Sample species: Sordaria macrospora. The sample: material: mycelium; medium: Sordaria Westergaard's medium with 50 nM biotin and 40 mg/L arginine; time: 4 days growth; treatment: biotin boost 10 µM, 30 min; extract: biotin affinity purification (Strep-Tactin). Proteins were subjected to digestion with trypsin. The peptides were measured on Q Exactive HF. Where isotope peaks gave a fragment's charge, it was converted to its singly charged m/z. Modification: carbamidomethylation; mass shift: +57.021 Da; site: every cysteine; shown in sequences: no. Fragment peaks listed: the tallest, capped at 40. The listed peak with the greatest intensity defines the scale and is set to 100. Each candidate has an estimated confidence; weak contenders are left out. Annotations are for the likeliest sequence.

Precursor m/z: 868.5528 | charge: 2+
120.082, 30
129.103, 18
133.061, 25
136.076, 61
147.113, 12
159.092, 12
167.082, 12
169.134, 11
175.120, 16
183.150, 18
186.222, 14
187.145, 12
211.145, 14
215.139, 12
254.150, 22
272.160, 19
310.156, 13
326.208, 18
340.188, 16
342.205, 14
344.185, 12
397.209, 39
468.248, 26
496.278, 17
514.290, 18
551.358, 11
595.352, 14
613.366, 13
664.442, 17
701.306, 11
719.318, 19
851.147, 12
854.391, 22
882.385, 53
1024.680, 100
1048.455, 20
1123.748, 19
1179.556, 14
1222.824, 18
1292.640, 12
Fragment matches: 147.113 y1 +K, 1024.680 y9, 1123.748 y10 +V, 1222.824 y11 +V, 272.160 b3 +VAT, 514.290 b5 +LE, 129.103 y1-H2O, 254.150 b3-H2O, 496.278 b5-H2O, 595.352 b6-H2O, 342.205 LEV internal, 344.185 TLE internal, 551.358 PVLLQ internal, 664.442 PVLLQL internal
Candidate: VATLEVVPVLLQLLTK 0.90
Modified residues: none | Chemical formula: C82H146N18O22 | Error: +3.0 ppm | Stretches of unproven order: V1-T3, L4-E5, P8-T15